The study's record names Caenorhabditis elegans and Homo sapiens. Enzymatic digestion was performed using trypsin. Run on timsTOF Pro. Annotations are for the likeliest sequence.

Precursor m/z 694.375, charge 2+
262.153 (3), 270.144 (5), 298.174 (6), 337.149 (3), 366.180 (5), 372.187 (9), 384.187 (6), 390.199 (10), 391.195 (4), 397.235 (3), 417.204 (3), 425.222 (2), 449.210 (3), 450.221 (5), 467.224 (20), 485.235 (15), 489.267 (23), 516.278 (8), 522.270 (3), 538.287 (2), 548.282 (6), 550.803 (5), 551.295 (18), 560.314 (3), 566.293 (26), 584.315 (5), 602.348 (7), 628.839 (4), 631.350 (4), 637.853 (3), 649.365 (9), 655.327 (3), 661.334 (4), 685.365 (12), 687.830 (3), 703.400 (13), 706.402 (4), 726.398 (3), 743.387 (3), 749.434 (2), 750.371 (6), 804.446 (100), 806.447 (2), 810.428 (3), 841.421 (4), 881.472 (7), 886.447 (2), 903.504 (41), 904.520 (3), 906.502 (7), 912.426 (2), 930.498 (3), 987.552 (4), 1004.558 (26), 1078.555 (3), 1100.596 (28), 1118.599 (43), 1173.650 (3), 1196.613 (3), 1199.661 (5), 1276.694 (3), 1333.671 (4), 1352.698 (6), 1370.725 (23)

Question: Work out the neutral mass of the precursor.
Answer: 1386.735 Da, where the mass equals 2 times (m/z − 1.00728).

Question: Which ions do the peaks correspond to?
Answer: y7+ at 804.446; y10+ at 1118.599; y8+ at 903.504; y10-H2O+ at 1100.596; b6-H2O+ at 566.293; y9+ at 1004.558; y4+ at 489.267; b5-H2O+ at 467.224; y10-NH3++ at 551.295; b5+ at 485.235; y6+ at 703.400; b7+ at 685.365; y3+ at 390.199; y3-H2O+ at 372.187; y5+ at 602.348; b9-H2O+ at 881.472; b4+ at 384.187; b3+ at 270.144; y10-H2O++ at 550.803; y11-H2O+ at 1199.661; b4-H2O+ at 366.180; b6+ at 584.315; y12-H2O++ at 628.839; y9-NH3+ at 987.552; y12++ at 637.853

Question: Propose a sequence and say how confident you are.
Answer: (ac)-AGVNTVTTLVENK 85%

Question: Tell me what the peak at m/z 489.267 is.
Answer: Peak m/z 489.267 -> y4+: the last 4 residues (VENK), charge 1+.

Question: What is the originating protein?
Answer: Large ribosomal subunit protein eL8 (RPL7A, P62424, Homo sapiens), residues 138 to 150.

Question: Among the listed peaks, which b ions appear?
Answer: b3, b4, b5, b6 and b7.